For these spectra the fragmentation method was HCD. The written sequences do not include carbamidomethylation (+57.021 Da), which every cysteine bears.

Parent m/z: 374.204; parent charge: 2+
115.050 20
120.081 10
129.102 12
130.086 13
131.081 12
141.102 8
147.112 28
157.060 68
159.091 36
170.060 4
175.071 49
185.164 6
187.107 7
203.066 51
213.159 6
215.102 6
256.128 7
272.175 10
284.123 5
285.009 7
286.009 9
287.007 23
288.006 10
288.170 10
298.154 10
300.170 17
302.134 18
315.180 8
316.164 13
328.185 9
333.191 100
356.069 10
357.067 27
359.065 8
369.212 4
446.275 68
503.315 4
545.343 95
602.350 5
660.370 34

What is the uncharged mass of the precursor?
The m/z less the proton mass (1.00728), all multiplied by 2, is 746.393 Da.

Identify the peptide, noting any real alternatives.
SDVLWK, secure

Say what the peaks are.
147.112: y1 +K | 333.191: y2 +W | 446.275: y3 +L | 545.343: y4 +V | 660.370: y5 +D | 203.066: b2 +SD | 302.134: b3 +V | 129.102: y1-H2O | 130.086: y1-NH3 | 315.180: y2-H2O | 316.164: y2-NH3 | 284.123: b3-H2O | 175.071: a2 | 185.164: int. VL-CO | 187.107: int. DV-CO | 213.159: int. VL | 215.102: int. DV | 272.175: int. LW-CO | 300.170: int. LW | 328.185: int. DVL | 159.091: immonium W

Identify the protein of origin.
Nicotinamide/nicotinic acid mononucleotide adenylyltransferase 1 (NMNAT1, Q9HAN9), residues 200 to 205.